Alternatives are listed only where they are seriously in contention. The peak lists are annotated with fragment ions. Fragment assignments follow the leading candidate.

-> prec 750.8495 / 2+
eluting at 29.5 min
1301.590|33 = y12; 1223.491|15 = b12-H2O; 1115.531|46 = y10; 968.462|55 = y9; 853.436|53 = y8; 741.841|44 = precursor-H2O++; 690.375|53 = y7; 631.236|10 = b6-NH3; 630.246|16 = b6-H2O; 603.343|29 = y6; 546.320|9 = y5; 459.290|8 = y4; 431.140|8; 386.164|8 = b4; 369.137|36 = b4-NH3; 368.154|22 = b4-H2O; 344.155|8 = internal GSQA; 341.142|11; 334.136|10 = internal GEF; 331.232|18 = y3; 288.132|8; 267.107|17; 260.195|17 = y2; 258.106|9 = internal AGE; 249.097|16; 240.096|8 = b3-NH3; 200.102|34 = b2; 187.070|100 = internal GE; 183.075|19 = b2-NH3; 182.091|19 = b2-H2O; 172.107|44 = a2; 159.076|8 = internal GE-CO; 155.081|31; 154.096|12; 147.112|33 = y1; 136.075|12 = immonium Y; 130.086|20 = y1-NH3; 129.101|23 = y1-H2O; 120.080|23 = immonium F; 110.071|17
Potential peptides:
1. QAGEFDYSGSQAIK	very high
Theoretical neutral mass: 1499.6892 Da; Precursor mass error: -3.2 ppm; Bonds covered: 11 of 13; Protein match: Multifunctional protein CAD (CAD, P27708); Peptide ends: one end was not made by the enzyme

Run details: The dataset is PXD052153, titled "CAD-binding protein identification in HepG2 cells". The sample comes from Homo sapiens. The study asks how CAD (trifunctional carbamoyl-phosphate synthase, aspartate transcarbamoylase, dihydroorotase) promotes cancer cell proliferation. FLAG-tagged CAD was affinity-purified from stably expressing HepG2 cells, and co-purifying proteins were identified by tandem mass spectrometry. Recorded for this sample: strain: HepG2; material: cell lysate; genotype: stable expression of FLAG-tagged CAD; treatment: pull-down with bait FLAG-CAD; extract: anti-FLAG M2 affinity purification, on-bead tryptic digest. The proteins underwent trypsin digestion. Spectra were acquired by HCD fragmentation; the instrument was Q Exactive.